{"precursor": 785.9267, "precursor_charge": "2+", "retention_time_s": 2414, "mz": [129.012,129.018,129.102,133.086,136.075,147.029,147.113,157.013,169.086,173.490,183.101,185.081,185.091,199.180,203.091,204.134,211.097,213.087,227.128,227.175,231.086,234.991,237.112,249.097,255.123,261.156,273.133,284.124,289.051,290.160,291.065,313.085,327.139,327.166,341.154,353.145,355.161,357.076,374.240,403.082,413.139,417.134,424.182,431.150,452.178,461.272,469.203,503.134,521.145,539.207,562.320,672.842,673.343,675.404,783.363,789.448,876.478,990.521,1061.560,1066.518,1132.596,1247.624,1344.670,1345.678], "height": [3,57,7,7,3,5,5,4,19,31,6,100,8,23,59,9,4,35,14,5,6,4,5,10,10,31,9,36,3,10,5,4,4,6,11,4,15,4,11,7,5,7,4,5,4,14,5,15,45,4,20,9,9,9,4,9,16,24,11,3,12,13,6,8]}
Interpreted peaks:
147.113,y1
204.134,y2
261.156,y3
374.240,y4
461.272,y5
562.320,y6
675.404,y7
789.448,y8
876.478,y9
990.521,y10
1061.560,y11
1132.596,y12
1247.624,y13
1344.670,y14
672.842,y14^2
227.175,b2
129.102,y1-H2O
199.180,a2
284.124,internal PDA
355.161,internal PDAA
469.203,internal PDAAN
673.343,y14^2 iso1
1345.678,y14 iso1
Assignment: LLPDAANSNITSIGGK
Posterior probability: 99%
Bonds covered: 14 of 15
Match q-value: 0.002
Peptide ends: one end was not made by the enzyme
Order not shown by the fragments: none

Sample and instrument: Proteins were subjected to digestion with trypsin. MS instrument: Orbitrap Fusion | fragmentation: HCD.